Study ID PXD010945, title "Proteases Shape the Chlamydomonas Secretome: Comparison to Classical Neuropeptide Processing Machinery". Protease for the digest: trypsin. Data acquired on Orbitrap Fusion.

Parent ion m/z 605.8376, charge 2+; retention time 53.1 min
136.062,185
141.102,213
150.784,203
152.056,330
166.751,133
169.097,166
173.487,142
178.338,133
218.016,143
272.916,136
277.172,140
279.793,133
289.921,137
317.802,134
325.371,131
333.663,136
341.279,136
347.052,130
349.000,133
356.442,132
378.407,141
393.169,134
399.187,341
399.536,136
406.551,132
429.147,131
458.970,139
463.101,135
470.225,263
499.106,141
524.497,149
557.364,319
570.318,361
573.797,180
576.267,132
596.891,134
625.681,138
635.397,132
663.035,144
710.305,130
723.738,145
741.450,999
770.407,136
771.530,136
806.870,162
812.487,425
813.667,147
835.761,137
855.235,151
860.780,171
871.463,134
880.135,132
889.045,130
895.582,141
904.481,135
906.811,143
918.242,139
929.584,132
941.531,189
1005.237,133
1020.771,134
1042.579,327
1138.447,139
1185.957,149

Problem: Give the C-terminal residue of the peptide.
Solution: Lysine [K].

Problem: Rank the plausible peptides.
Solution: APTEAPSPLISK 0.99

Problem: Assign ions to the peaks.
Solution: 141.102 a2, 169.097 b2, 399.187 b4, 470.225 b5, 557.364 y5, 570.318 y11^2, 741.450 y7, 812.487 y8, 941.531 y9, 1042.579 y10

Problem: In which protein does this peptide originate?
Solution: Uncharacterized protein (CHLRE_06g268800v5, A0A2K3DN83), residues 504 to 515; the same sequence is also encoded elsewhere (other genes: 1).